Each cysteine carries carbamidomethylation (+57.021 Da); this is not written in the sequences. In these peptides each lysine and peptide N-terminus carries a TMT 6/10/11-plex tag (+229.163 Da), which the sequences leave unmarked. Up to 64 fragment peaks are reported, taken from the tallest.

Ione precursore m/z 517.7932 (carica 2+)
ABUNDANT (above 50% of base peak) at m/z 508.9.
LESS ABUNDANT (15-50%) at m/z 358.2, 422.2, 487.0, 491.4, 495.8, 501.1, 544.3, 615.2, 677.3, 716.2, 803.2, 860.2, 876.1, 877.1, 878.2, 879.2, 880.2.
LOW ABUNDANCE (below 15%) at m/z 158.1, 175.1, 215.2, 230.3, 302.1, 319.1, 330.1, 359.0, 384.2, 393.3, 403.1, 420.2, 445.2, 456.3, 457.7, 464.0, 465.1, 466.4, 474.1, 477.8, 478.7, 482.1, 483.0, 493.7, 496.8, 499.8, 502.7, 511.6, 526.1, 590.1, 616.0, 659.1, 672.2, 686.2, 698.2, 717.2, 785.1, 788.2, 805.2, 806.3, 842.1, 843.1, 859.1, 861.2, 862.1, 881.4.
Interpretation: QSVATSGR
Match confidence: very high
Modifications: only the fixed ones; Formula: C39[13C]4H76N13[15N]O15; Calculated monoisotopic mass: 1033.5719 Da; Error: -0.1 ppm; Bond coverage: 7 of 7; From protein: ATPase MORC2A (Morc2a, Q69ZX6); Protein's organism: Mus musculus; Measured neutral mass: 1033.572 Da; Order not shown by the fragments: none
Peak identities: 175.1 [y1 +R]; 319.1 [y3 +SG]; 420.2 [y4 +T]; 491.4 [y5 +A]; 590.1 [y6 +V]; 677.3 [y7 +S]; 358.2 [b1 +Q]; 445.2 [b2 +S]; 544.3 [b3 +V]; 615.2 [b4 +A]; 716.2 [b5 +T]; 803.2 [b6 +S]; 860.2 [b7 +G]; 158.1 [y1-NH3]; 302.1 [y3-NH3]; 403.1 [y4-NH3]; 474.1 [y5-NH3]; 526.1 [b3-H2O]; 330.1 [a1]; 508.9 [p-H2O++]; 359.0 [b1 isotope]; 616.0 [b4 isotope]; 717.2 [b5 isotope]; 861.2 [b7 isotope]

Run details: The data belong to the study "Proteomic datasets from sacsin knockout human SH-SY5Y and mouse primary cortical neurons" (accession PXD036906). Source organism: Mus musculus. Enzymatic digestion was performed using trypsin. Fragmentation mode: CID. The fragment scans are low resolution (about ±0.5 m/z).